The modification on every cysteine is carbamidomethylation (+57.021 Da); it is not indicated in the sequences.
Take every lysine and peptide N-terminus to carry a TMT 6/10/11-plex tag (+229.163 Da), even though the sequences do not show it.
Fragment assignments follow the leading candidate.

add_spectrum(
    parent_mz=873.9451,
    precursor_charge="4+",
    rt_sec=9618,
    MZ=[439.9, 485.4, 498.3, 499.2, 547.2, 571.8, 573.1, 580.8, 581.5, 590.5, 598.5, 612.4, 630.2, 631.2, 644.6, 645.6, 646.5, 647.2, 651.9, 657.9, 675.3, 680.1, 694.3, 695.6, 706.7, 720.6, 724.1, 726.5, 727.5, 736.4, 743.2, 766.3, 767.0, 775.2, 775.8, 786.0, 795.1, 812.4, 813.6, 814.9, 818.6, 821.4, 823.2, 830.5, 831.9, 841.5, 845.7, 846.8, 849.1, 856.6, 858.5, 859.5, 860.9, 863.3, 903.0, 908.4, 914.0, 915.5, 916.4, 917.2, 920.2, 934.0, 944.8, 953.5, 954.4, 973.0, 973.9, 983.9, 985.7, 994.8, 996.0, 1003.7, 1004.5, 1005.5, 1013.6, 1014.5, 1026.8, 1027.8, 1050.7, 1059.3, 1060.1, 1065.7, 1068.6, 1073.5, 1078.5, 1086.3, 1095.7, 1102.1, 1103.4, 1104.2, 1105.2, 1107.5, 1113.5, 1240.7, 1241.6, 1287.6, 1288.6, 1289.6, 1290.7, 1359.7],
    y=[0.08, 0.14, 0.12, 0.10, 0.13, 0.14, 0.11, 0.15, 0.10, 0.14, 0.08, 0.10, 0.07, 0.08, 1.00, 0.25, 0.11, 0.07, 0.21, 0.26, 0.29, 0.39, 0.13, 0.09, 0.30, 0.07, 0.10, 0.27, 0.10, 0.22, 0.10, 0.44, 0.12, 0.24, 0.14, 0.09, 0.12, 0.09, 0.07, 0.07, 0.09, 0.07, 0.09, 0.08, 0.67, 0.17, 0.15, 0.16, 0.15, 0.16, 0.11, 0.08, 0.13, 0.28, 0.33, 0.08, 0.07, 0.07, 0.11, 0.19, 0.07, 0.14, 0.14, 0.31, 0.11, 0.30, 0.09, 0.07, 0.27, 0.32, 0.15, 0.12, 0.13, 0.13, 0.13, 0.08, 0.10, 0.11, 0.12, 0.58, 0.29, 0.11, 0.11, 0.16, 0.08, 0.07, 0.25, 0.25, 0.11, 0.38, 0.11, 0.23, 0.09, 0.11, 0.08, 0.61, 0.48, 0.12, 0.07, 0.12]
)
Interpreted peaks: y5 (547.2) | y6 (694.3) | y7 (841.5) | y8 (1004.5) | y11 (1287.6) | y11 2+ (644.6) | y12 2+ (680.1) | y17 2+ (916.4) | y18 2+ (973.0) | y23 2+ (1240.7) | b3 (485.4) | b4 (598.5) | b6 (726.5) | b9 (1013.6) | b18 2+ (953.5) | b19 2+ (1003.7) | b19-H2O 2+ (994.8) | b20-H2O 2+ (1059.3) | b6 iso1 (727.5) | b9 iso1 (1014.5) | y11 iso1 (1288.6)
Plausible peptides:
* ALALGASTVM(+15.99)MGSLLAATTEAPGEYFFSDGIR [moderate]
* ALALGASTVMM(+15.99)GSLLAATTEAPGEYFFSDGIR [very low]
The peaks do not settle the modification site.
Protein match: Inosine-5'-monophosphate dehydrogenase 2 (IMPDH2, P12268) | Organism: Homo sapiens

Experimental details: The sample was obtained from Homo sapiens. The sample: fraction: 5. Enzyme used for proteolysis: trypsin. Acquisition: CID on Orbitrap Fusion Lumos. Low-resolution MS/MS; allow 0.5 m/z on fragment masses.